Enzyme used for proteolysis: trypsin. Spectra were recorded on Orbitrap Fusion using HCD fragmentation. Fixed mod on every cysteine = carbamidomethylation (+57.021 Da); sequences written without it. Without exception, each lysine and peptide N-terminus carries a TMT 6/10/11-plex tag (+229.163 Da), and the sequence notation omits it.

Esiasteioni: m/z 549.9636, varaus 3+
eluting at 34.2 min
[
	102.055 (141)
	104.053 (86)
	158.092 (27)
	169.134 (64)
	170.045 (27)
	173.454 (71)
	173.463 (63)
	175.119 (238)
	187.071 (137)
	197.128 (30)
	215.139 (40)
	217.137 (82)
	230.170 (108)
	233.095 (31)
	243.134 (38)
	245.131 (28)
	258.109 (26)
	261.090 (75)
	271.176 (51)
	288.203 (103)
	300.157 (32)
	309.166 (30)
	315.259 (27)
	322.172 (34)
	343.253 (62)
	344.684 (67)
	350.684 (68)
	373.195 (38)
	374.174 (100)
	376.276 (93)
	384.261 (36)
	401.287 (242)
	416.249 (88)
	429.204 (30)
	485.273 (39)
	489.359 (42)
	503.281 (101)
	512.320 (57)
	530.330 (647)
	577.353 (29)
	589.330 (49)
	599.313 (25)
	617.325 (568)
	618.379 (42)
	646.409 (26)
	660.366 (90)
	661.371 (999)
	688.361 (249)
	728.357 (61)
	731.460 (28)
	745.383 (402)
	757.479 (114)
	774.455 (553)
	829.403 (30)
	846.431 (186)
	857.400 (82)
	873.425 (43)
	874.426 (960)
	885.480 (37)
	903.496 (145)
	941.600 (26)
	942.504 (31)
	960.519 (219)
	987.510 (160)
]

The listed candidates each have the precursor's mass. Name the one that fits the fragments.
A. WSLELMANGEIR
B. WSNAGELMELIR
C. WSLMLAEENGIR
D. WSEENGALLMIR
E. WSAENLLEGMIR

Candidate B.

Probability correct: 99%
Fragment annotation: 175.12 is y1, 288.20 is y2, 401.29 is y3, 530.33 is y4, 661.37 is y5, 774.46 is y6, 903.50 is y7, 960.52 is y8, 416.25 is b1, 503.28 is b2, 617.33 is b3, 688.36 is b4, 745.38 is b5, 874.43 is b6, 987.51 is b7, 158.09 is y1-17, 271.18 is y2-17, 384.26 is y3-17, 512.32 is y4-18, 885.48 is y7-18, 942.50 is y8-18, 485.27 is b2-18, 599.31 is b3-18, 728.36 is b5-17, 857.40 is b6-17, 589.33 is a3, 660.37 is a4, 846.43 is a6, 187.07 is internal GE, 215.14 is internal EL-28, 217.14 is internal LM-28, 233.10 is internal ME-28, 243.13 is internal EL, 245.13 is internal LM, 258.11 is internal AGE, 261.09 is internal ME, 300.16 is internal GEL, 374.17 is internal ELM, 102.06 is immonium E, 104.05 is immonium M, 230.17 is intact tag